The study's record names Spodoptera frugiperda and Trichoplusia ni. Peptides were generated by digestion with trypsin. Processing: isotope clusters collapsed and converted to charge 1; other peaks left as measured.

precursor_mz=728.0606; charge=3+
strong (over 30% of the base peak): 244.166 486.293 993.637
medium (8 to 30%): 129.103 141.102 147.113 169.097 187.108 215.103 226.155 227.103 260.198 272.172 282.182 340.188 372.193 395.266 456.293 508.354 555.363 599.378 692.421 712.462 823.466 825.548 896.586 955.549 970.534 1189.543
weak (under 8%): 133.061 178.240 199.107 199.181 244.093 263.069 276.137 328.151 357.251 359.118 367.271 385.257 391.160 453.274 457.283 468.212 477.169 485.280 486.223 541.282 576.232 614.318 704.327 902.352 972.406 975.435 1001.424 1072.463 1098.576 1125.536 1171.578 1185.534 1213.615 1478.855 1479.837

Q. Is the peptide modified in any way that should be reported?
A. Yes, it carries oxidation on M5.

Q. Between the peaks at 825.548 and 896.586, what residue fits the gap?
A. The residue mass of alanine (A) is 71.037, which matches the gap of 71.038.

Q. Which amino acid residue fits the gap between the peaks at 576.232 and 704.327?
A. Difference 128.095, in line with lysine (K) (residue mass 128.095).

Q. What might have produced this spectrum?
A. VDVDM[Oxidation]KPETSAPALIIPEIK (prob. 0.99)

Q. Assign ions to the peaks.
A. 147.113 y1, 260.198 y2, 486.293 y4, 599.378 y5, 712.462 y6, 825.548 y7, 896.586 y8, 993.637 y9, 1478.855 y14, 215.103 b2, 576.232 b5, 704.327 b6, 1189.543 b11, 129.103 y1-18, 187.108 a2, 141.102 internal AP-28, 169.097 internal AP, 199.107 internal PE-28, 226.155 internal KP, 227.103 internal PE, 263.069 internal DM[Oxidation], 276.137 internal M[Oxidation]K, 282.182 internal PAL, 328.151 internal PET, 340.188 internal IPE, 395.266 internal PALI, 453.274 internal IIPE, 477.169 internal DVDM[Oxidation], 486.223 internal PETSA, 508.354 internal PALII

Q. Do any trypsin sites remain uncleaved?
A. The peptide contains none.